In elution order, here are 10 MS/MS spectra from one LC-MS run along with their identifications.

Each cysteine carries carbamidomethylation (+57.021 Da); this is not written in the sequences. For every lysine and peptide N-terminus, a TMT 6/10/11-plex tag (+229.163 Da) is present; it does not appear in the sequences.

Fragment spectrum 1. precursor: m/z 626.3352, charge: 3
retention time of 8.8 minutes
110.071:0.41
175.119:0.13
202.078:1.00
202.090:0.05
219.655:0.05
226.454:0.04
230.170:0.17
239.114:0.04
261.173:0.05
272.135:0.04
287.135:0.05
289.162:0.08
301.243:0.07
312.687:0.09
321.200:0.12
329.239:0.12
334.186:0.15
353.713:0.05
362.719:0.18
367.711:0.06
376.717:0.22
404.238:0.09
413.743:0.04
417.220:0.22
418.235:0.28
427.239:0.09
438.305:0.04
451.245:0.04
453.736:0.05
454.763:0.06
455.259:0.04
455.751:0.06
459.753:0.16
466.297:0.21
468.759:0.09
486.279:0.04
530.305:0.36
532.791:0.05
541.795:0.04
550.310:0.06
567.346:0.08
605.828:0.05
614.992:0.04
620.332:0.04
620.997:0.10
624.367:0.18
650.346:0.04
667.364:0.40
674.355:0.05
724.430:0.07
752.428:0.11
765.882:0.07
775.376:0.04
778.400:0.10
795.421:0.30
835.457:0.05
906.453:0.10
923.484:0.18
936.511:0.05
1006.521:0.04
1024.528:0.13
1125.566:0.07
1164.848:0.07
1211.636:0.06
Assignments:
110.071,imm. H
667.364,y5
530.305,y4
795.421,y6
418.235,b6-H2O++
376.717,b5++
417.220,y3
466.297,b2
923.484,y7
624.367,b4
230.170,whole tag
334.186,y5++
175.119,y1
1024.528,y8
329.239,b1
752.428,b5
906.453,y7-NH3
778.400,y6-NH3
312.687,b4++
427.239,b6++
468.759,b7-H2O++
567.346,b3
289.162,y2
301.243,a1
724.430,a5
765.882,y13-H2O++
367.711,b5-H2O++
453.736,y7-NH3++
674.355,b10++
936.511,b7-H2O
287.135,int(TGQ)
605.828,b9++
532.791,b8-H2O++
835.457,b6-H2O
541.795,b8++
620.332,precursor-H2O+++
272.135,y2-NH3
1006.521,y8-H2O
239.114,int(HT)
438.305,a2
Best match: VHTGQTTQQHIQNR (confidence 0.99)
Mods: only the fixed ones
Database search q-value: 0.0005

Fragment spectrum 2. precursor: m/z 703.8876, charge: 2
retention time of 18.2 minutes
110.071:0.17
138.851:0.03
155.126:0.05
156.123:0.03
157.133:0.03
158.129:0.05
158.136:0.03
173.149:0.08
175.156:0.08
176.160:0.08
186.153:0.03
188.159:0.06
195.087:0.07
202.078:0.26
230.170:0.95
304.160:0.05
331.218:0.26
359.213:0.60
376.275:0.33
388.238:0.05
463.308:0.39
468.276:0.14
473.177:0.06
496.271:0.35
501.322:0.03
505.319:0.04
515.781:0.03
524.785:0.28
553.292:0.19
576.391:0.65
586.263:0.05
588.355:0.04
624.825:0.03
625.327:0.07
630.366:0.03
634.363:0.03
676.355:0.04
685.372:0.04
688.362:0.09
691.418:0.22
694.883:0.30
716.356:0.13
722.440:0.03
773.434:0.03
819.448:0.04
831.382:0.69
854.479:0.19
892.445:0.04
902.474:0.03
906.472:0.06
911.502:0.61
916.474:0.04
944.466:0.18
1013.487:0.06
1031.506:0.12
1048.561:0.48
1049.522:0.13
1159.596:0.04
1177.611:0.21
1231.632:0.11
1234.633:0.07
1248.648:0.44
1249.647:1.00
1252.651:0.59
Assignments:
230.170,whole tag
831.382,b5
576.391,y3
911.502,y6
359.213,b1
1048.561,y7
463.308,y2
496.271,b2
376.275,y1
694.883,precursor-H2O++
524.785,y7++
331.218,a1
691.418,y4
854.479,y5
553.292,b3
944.466,b6
110.071,imm. H
468.276,a2
716.356,b4
1031.506,b7
688.362,a4
195.087,int(HG)
473.177,int(HGYD)
1013.487,b7-H2O
916.474,a6
515.781,y7-H2O++
Best match: EHGYDISK (confidence 0.99)
Mods: only the fixed ones
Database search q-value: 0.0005
Looks chimeric with: GTISGQEEK, 2+, precursor 703.90. Ions: b2 388.238, b3 501.322, y2 505.319, b4 588.355, y3 634.363, b6 773.434, b7 902.474, y6 906.472

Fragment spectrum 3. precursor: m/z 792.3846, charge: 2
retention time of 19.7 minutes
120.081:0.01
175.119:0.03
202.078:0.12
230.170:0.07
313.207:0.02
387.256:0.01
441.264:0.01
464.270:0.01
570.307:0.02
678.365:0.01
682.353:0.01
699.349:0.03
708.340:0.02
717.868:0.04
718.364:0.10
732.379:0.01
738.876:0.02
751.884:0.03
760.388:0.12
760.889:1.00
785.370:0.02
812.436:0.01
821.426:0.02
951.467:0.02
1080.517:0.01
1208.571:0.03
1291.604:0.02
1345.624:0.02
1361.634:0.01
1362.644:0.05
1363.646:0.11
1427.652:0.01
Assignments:
760.388,precursor-CH4SO++
230.170,whole tag
175.119,y1
699.349,b4-CH4SO
821.426,y9
708.340,y8
570.307,b3-CH4SO
120.081,imm. F
812.436,b5-CH4SO
441.264,b2-CH4SO
Best match: M[+15.9949]QEEIGTGGGGFR (confidence 0.90)
Mods: oxidation on M1
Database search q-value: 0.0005

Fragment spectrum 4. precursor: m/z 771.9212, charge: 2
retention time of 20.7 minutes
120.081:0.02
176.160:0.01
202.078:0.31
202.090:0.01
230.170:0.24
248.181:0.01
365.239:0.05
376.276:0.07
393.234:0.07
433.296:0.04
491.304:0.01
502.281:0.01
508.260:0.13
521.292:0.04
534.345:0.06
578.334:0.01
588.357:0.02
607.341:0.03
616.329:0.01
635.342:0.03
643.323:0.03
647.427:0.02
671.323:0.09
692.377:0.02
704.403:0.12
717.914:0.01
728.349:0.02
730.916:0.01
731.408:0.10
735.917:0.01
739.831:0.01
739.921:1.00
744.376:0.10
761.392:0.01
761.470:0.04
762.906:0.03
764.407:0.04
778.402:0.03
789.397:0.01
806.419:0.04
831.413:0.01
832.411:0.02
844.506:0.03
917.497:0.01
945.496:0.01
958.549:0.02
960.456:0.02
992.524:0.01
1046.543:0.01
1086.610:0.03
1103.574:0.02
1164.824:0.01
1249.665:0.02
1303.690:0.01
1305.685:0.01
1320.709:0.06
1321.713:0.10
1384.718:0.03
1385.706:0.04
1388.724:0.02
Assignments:
739.921,precursor-CH4SO++
230.170,whole tag
393.234,b1
376.276,y1
534.345,y3
365.239,a1
521.292,b2
433.296,y2
761.470,y5
607.341,a3
844.506,y6-CH4SO
1086.610,y8-CH4SO
832.411,b5-CH4SO
958.549,y7-CH4SO
647.427,y4
1103.574,b8-CH4SO
1046.543,b7-CH4SO
945.496,b6-CH4SO
Best match: YQNM[+15.9949]NLTGK (confidence 0.90)
Mods: oxidation on M4
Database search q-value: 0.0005

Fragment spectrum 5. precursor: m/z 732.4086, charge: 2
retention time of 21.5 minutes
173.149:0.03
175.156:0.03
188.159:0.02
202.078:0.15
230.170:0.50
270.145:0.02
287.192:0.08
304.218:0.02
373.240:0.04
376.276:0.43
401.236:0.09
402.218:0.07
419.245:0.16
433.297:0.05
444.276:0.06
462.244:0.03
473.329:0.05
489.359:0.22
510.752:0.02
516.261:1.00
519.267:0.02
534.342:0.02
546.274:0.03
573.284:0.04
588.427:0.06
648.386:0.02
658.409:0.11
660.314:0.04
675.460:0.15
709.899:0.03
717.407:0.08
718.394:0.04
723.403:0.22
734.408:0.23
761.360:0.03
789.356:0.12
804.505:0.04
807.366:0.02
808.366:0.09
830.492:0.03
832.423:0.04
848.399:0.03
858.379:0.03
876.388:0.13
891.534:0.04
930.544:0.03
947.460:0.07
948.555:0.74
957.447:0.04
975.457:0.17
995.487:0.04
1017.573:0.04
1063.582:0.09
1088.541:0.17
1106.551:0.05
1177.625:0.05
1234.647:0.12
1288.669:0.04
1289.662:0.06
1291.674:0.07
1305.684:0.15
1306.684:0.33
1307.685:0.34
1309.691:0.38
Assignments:
516.261,b3
948.555,y7
230.170,whole tag
376.276,y1
489.359,y2
723.403,precursor-H2O++
975.457,b8
1088.541,b9
675.460,y4
876.388,b7
789.356,b6
401.236,b2
1063.582,y8
287.192,b1
947.460,a8
588.427,y3
1177.625,y9
573.284,b4
373.240,a2
804.505,y5
660.314,b5
957.447,b8-H2O
891.534,y6
761.360,a6
858.379,b7-H2O
930.544,y7-H2O
848.399,a7
Best match: GNDGSESVLK (confidence 0.99)
Mods: only the fixed ones
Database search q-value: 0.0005

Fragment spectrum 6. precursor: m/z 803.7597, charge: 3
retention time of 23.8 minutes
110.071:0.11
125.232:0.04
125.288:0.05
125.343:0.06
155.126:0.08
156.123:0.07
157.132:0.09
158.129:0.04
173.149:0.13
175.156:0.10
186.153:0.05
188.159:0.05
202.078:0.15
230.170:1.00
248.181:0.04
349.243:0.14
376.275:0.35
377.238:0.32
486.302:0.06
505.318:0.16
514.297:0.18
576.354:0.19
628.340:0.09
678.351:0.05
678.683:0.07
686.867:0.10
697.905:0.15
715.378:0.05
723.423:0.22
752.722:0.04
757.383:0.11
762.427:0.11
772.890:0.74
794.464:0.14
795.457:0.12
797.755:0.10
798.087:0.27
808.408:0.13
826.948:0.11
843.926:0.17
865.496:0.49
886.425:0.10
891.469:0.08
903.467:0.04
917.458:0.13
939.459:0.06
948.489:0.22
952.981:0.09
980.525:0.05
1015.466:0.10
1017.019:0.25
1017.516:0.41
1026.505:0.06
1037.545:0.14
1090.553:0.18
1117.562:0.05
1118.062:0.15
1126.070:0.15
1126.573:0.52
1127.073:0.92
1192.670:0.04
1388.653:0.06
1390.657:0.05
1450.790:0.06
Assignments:
230.170,whole tag
772.890,b9++
865.496,y6
1017.516,y14++ isotope
376.275,y1
377.238,b1
798.087,precursor-NH3+++
1017.019,y14++
948.489,y13++
723.423,y4
576.354,y3
514.297,b2
843.926,b11++
505.318,y2
697.905,y9++
1037.545,y8
794.464,y5
349.243,a1
917.458,b12++
808.408,b10++
757.383,b4
110.071,imm. H
762.427,y10++
826.948,y11++
797.755,precursor-H2O+++
686.867,b7++
1015.466,b6
886.425,b5
952.981,b13++
628.340,b3
891.469,y12++
486.302,a2
980.525,y7
715.378,b8++
678.351,b7-NH3++
Best match: FHNEEEKGDAAFAEK (confidence 0.99)
Mods: only the fixed ones
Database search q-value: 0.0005

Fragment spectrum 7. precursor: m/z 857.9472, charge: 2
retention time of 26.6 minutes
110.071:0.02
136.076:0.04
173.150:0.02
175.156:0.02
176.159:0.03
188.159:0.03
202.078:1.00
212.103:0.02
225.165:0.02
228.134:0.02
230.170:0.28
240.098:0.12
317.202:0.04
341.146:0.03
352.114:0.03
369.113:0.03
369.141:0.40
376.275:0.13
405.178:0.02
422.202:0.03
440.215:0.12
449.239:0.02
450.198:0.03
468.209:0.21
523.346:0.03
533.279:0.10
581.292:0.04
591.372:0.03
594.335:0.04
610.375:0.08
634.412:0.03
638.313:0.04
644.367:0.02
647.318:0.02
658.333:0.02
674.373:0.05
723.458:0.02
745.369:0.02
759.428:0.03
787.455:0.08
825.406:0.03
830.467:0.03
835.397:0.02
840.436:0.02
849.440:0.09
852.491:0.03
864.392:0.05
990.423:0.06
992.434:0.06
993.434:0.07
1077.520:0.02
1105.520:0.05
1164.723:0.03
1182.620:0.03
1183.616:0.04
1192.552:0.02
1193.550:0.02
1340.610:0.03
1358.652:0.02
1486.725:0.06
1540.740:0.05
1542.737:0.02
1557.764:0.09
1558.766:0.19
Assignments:
230.170,whole tag
376.275,y1
533.279,b3
849.440,precursor-NH3++
610.375,y3
993.434,b7 isotope
992.434,b7
1105.520,b8
317.202,b1
1183.616,y8 isotope
1182.620,y8
523.346,y2
723.458,y4
647.318,b4
1077.520,a8
1193.550,b9 isotope
1192.552,b9
Best match: STDNSEEISFK (confidence 0.99)
Mods: only the fixed ones
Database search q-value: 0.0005

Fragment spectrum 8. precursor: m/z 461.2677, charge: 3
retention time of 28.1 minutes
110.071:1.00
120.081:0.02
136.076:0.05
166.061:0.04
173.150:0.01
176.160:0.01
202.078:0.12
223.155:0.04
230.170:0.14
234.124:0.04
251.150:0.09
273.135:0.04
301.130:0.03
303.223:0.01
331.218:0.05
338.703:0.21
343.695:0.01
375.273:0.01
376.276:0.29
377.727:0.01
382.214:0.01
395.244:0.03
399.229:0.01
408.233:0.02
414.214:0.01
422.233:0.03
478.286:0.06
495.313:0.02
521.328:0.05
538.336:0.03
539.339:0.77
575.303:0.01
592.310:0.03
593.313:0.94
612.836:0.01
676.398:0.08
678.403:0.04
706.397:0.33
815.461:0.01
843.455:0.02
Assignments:
110.071,imm. H
593.313,b3
539.339,y2
706.397,b4
376.276,y1
338.703,y3++
230.170,whole tag
251.150,int(LH)
676.398,y3
478.286,b2
331.218,b1
136.076,imm. Y
521.328,y2-H2O
678.403,a4
223.155,int(LH-CO)
273.135,int(HY-CO)
395.244,y4++
301.130,int(HY)
422.233,b5++
843.455,b5
120.081,imm. F
815.461,a5
303.223,a1
575.303,b3-H2O
414.214,int(LHY)
Best match: TFDLHYK (confidence 0.99)
Mods: only the fixed ones
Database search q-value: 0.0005

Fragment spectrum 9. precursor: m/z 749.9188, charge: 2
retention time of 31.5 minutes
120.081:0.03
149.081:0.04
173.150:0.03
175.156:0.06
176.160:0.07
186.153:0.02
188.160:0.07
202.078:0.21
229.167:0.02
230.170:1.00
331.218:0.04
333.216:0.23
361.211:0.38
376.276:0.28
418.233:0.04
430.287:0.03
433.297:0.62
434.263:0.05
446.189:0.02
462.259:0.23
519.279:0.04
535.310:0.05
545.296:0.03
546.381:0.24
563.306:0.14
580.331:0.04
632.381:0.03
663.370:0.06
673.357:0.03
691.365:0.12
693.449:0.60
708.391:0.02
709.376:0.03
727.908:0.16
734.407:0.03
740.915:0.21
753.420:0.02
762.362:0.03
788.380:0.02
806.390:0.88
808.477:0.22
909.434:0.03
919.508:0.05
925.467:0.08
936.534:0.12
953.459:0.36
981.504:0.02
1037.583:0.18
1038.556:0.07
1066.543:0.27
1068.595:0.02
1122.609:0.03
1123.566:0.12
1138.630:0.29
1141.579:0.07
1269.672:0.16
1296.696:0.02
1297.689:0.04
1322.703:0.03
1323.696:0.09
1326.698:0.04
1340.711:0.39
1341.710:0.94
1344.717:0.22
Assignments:
230.170,whole tag
806.390,b5
433.297,y2
693.449,y4
361.211,b1
953.459,b6
1138.630,y8
376.276,y1
1066.543,b7
546.381,y3
333.216,a1
462.259,b2
808.477,y5
740.915,precursor-H2O++
1037.583,y7
563.306,b3
936.534,y6
1123.566,b8
691.365,b4
925.467,a6
1038.556,a7
663.370,a4
535.310,a3
434.263,a2
919.508,y6-NH3
673.357,b4-H2O
545.296,b3-H2O
120.081,imm. F
446.189,int(TTQD)
788.380,b5-H2O
Best match: MTTQDFIGK (confidence 0.99)
Mods: only the fixed ones
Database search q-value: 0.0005

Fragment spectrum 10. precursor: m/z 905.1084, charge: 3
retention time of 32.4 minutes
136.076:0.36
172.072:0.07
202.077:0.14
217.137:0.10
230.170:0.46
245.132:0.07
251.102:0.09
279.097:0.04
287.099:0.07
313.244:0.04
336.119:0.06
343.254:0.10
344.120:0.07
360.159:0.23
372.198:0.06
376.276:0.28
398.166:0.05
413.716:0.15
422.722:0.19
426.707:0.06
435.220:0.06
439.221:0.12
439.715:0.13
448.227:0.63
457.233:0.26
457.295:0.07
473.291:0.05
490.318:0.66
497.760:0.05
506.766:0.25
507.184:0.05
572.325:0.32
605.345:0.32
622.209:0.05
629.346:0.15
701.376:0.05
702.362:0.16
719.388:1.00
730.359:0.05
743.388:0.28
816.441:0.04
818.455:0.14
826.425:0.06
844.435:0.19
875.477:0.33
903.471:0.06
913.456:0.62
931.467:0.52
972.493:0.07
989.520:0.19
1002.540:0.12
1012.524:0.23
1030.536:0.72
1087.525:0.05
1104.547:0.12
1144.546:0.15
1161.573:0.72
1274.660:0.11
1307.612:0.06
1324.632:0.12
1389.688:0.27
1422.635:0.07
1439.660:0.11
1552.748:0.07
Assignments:
719.388,y4
1030.536,b8
1161.573,b9
490.318,y2
913.456,b7-H2O
931.467,b7
230.170,whole tag
136.076,imm. Y
875.477,y6
572.325,b3
605.345,y3
743.388,b5
376.276,y1
1389.688,b11
1012.524,b8-H2O
360.159,int(MLD)
844.435,b6
989.520,y7
702.362,y4-NH3
1144.546,b9-NH3
629.346,b4
818.455,y5
1104.547,y8
1002.540,a8
1324.632,y10
1274.660,b10
1439.660,y11
217.137,int(ML-CO)
343.254,b1
251.102,int(DY-CO)
287.099,int(NDG)
344.120,int(NDN)
245.132,int(ML)
457.295,b2
1422.635,y11-NH3
1552.748,b12
972.493,y7-NH3
172.072,int(GN)
826.425,b6-H2O
336.119,int(DYG)
903.471,a7
1307.612,y10-NH3
701.376,y4-H2O
473.291,y2-NH3
1087.525,y8-NH3
279.097,int(DY)
816.441,a6
Best match: LNDGNTSVMLDYGDNGVNDNK (confidence 0.99)
Mods: only the fixed ones
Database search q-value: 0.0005

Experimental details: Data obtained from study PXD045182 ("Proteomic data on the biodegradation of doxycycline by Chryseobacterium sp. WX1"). The sample under study is from Chryseobacterium sp. P567. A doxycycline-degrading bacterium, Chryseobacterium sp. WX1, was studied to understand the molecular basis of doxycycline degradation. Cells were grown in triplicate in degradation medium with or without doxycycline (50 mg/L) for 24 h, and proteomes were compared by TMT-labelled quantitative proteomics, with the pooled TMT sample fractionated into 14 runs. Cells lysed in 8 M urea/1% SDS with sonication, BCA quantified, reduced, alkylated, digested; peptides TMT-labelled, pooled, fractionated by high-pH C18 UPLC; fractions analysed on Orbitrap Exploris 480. Sample details: strain: WX1; material: cells; time: 24 h; medium: doxycycline degradation medium. The proteins had been digested by trypsin. Tandem mass spectra were obtained on Orbitrap Exploris 480 by means of HCD fragmentation.